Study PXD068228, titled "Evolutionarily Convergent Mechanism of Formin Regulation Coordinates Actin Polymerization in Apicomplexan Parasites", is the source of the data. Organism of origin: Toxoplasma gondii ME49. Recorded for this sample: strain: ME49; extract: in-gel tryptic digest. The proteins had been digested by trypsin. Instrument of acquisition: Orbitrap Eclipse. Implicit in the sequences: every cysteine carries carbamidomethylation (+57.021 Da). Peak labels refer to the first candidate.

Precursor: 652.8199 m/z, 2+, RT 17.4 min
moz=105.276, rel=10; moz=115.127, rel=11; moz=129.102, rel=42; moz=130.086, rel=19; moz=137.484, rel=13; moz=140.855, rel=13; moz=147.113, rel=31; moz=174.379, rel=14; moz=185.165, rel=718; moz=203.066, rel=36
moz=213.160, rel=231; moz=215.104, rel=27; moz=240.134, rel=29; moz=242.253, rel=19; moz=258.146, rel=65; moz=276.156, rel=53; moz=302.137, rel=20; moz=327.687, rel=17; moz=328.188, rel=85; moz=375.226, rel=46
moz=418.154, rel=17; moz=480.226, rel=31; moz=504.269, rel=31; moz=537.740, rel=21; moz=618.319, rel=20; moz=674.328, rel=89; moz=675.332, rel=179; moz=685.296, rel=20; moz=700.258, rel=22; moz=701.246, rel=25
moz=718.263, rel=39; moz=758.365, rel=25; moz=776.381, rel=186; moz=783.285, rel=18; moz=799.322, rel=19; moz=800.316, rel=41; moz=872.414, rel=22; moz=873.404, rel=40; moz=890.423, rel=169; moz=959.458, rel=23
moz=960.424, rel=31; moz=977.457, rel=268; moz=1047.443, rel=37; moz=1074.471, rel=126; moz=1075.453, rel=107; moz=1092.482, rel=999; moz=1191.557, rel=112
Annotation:
147.113 → y1
276.156 → y2
375.226 → y3
504.269 → y4
675.332 → y6
776.381 → y7
890.423 → y8
977.457 → y9
1092.482 → y10
1191.557 → y11
213.160 → b2
328.188 → b3
129.102 → y1-H2O
130.086 → y1-NH3
258.146 → y2-H2O
758.365 → y7-H2O
872.414 → y8-H2O
873.404 → y8-NH3
960.424 → y9-NH3
480.226 → y9-H2O(2+)
1074.471 → y10-H2O
1075.453 → y10-NH3
537.740 → y10-H2O(2+)
185.165 → a2
203.066 → int. DS
215.104 → int. VD
302.137 → int. VDS
Peptide: LVDSNTGNEVEK (confidence 99%)
Modified residues: none
Elemental formula: C53H89N15O23
From protein: V-type proton ATPase subunit a (TGME49_232830, A0A125YQ93)
Species: Toxoplasma gondii
Measured neutral mass: 1303.625 Da